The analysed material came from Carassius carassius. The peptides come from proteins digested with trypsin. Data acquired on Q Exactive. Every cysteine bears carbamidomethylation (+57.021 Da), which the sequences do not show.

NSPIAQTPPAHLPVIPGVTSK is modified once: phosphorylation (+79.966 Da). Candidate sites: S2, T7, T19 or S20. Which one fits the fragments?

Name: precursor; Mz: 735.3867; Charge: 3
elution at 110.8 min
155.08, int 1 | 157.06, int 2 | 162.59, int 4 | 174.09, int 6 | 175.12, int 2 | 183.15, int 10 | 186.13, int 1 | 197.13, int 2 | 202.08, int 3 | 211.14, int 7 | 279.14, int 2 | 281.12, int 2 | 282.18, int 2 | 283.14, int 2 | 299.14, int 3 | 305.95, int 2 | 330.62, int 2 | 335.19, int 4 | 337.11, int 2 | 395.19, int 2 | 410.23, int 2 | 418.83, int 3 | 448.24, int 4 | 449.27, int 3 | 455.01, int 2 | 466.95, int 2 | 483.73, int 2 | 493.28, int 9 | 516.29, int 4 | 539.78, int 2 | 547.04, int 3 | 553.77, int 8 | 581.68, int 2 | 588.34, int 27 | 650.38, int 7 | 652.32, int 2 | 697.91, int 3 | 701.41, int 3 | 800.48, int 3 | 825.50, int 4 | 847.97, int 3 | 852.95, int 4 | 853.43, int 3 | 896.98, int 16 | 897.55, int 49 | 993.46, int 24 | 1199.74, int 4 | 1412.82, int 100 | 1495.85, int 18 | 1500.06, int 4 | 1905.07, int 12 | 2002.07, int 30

The observation of b2 at 202.08, b3 at 299.14 and y17++ at 896.98 is consistent with T7 and inconsistent with S2. Evidence: y6 at 588.34, y9 at 897.55 and y14 at 1412.82. Fits T7. Does not fit T19. The assignment to T7 agrees with y6 at 588.34, y9 at 897.55 and y14 at 1412.82, while the assignment to S20 does not. T7 bears the modification, and the peptide is NSPIAQT[Phospho]PPAHLPVIPGVTSK.

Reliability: almost certain
Interpreted peaks:
1412.82 y14
897.55 y9
588.34 y6
1495.85 y15-H3PO4
896.98 y17++
1905.07 y19-H3PO4
183.15 internal-PI-CO
211.14 internal-PI
174.09 a2
335.19 y3
852.95 y16-NH3++
847.97 y17-H3PO4++
701.41 y7
202.08 b2
800.48 y8
449.27 y9++
697.91 y14-H2O++
299.14 b3
395.19 b4-NH3
281.12 b3-H2O
197.13 internal-PV
155.08 internal-PG